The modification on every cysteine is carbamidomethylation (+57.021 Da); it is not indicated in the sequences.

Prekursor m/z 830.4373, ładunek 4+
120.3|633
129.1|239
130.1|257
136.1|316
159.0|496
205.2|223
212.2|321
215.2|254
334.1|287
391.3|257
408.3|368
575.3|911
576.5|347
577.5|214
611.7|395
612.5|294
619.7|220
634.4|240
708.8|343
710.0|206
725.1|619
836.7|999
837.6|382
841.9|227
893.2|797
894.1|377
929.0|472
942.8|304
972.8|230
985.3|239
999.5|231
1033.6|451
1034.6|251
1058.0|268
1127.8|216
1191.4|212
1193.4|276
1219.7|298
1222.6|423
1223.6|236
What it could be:
1. YLHTLHTMGPAPEPNLTILWSEELPIAFK	high, 90%
Elemental formula: C156H236N36O42S | Theoretical neutral mass: 3317.7159 Da | Cleavages seen: 5 of 28 | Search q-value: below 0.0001 | Protein match: PFL-like enzyme TdcE (tdcE, P42632) | Protein's organism: Escherichia coli | Neutral mass: 3317.720 Da | Order not fixed by the main ion series: Y1-A11, P12-E13, P14-L19, S21-L24, P25-K29
Peak labels:
120.3|633 = imm. F
129.1|239 = y1-H2O
130.1|257 = y1-NH3
136.1|316 = imm. Y
159.0|496 = imm. W
205.2|223 = ?
212.2|321 = ?
215.2|254 = ?
334.1|287 = ?
391.3|257 = ?
408.3|368 = ?
575.3|911 = y5
576.5|347 = y5 isotope
577.5|214 = ?
611.7|395 = ?
612.5|294 = ?
619.7|220 = ?
634.4|240 = ?
708.8|343 = ?
710.0|206 = ?
725.1|619 = b13^2+
836.7|999 = ?
837.6|382 = ?
841.9|227 = ?
893.2|797 = ?
894.1|377 = ?
929.0|472 = ?
942.8|304 = ?
972.8|230 = ?
985.3|239 = b18-H2O^2+
999.5|231 = ?
1033.6|451 = y9
1034.6|251 = y9 isotope
1058.0|268 = ?
1127.8|216 = ?
1191.4|212 = ?
1193.4|276 = ?
1219.7|298 = y10
1222.6|423 = b11
1223.6|236 = b11 isotope

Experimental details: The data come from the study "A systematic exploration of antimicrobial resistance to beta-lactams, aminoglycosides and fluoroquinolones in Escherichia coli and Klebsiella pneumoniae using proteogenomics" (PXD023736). Taxonomy: Escherichia coli. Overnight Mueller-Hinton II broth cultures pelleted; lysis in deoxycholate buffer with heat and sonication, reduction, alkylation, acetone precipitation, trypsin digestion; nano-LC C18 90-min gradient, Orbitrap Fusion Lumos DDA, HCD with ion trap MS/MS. Conditions of this sample: material: cell pellet; medium: Mueller-Hinton II broth; time: overnight culture. Digestion protease: trypsin. MS2 spectra: HCD, acquired on Orbitrap Fusion Lumos. Fragment masses are of low resolution, good to about 0.5 m/z.